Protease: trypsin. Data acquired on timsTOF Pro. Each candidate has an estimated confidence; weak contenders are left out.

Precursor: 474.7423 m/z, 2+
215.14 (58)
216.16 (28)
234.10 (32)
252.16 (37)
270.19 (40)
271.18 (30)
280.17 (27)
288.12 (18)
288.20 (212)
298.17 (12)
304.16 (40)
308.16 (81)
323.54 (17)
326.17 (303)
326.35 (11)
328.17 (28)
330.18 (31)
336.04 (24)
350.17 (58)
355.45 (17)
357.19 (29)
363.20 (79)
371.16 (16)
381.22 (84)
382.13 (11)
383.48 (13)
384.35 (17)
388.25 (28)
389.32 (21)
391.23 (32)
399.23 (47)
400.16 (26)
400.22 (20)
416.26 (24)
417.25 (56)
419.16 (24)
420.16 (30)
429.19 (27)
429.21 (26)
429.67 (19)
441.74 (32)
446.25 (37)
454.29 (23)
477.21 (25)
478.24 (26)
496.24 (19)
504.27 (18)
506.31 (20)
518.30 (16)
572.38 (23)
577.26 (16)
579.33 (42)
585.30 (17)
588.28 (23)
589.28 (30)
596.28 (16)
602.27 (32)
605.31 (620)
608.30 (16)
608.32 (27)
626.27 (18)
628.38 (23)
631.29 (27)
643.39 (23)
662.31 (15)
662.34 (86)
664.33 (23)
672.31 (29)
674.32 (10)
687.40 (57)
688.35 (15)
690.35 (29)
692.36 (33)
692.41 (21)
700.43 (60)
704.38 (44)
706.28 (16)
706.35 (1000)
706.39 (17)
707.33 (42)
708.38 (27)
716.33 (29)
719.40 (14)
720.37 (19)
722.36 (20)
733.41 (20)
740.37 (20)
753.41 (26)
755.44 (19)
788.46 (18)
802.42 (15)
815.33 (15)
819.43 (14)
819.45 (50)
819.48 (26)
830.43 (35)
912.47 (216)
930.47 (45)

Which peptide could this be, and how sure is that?
ELTMGELR
Confidence in the match: 98%
Close rivals: none close

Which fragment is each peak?
706.35	y6
605.31	y5
326.17	b3-H2O
288.20	y2
215.14	a2
417.25	y3
399.23	y3-H2O
271.18	y2-NH3
419.16	internal TMGE
588.28	y5-NH3
400.22	y3-NH3
688.35	y6-H2O
802.42	y7-NH3
819.43	y7

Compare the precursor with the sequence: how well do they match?
m/z calculated: 474.7446. Resulting error: -4.8 ppm.

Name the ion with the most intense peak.
The ion y6 accounts for m/z 706.35: the last 6 residues (TMGELR), charge 1+.

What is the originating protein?
YjgP/YjgQ family membrane permease (CCNA_01214, A0A0H3C6S8), residues 261 to 268.

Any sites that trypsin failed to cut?
No missed cleavages.